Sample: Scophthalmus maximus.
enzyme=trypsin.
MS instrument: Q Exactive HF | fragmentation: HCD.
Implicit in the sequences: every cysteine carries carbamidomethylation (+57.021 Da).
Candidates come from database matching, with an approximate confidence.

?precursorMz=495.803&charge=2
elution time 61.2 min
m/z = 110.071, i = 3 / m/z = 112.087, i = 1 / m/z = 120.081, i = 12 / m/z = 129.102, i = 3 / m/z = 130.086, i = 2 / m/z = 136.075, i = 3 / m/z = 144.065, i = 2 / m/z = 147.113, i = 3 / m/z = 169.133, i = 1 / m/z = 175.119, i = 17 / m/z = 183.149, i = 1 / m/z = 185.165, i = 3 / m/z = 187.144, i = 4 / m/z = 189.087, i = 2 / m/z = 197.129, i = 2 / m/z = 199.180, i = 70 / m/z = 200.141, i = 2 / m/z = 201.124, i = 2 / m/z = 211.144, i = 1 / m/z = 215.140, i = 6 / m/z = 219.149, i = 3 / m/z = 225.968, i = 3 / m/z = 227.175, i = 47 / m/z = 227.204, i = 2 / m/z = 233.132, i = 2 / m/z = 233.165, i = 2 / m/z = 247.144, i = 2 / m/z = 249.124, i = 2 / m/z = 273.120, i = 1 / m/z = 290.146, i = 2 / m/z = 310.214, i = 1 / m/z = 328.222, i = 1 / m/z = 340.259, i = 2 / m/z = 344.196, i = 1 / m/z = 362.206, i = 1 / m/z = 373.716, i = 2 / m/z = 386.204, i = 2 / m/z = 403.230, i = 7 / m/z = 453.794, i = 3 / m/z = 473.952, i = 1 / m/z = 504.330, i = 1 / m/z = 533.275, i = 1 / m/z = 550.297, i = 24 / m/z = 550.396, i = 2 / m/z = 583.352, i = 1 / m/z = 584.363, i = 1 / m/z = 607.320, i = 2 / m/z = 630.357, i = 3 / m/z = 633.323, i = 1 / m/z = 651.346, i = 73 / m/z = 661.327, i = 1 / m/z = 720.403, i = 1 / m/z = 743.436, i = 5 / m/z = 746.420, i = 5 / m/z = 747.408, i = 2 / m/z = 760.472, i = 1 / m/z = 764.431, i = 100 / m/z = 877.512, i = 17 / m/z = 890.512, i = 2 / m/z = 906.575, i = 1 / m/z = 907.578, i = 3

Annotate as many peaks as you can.
y_1 +R at 175.12; y_2 +D at 290.15; y_3 +L at 403.23; y_4 +F at 550.30; y_5 +T at 651.35; y_6 +I at 764.43; y_7 +L at 877.51; b_2 +LL at 227.18; b_3 +I at 340.26; y_2-NH3 at 273.12; y_3-NH3 at 386.20; y_4-NH3 at 533.28; y_6-H2O at 746.42; y_6-NH3 at 747.41; y_6-H2O²⁺ at 373.72; a_2 at 199.18; int(IT-CO) at 187.14; int(IT-H2O) at 197.13; int(IT) at 215.14; int(TF) at 249.12; int(LIT-H2O) at 310.21; int(LIT) at 328.22; int(ITF-H2O) at 344.20; int(ITF) at 362.21; immonium R-NH3 at 112.09; immonium F at 120.08

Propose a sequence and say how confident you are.
1. LLITFLDR, 99%

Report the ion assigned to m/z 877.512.
For m/z 877.512, the assignment is y_7: the last 7 residues (LITFLDR), charge 1+.

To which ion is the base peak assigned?
For m/z 764.431, the assignment is y_6: the last 6 residues (ITFLDR), charge 1+.

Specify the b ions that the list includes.
b2 and b3.

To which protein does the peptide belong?
Dynein heavy chain, cytosolic (F2P81_003336, A0A6A4TI75), residues 4336 to 4343 (not unique: other genes encoding it, 2).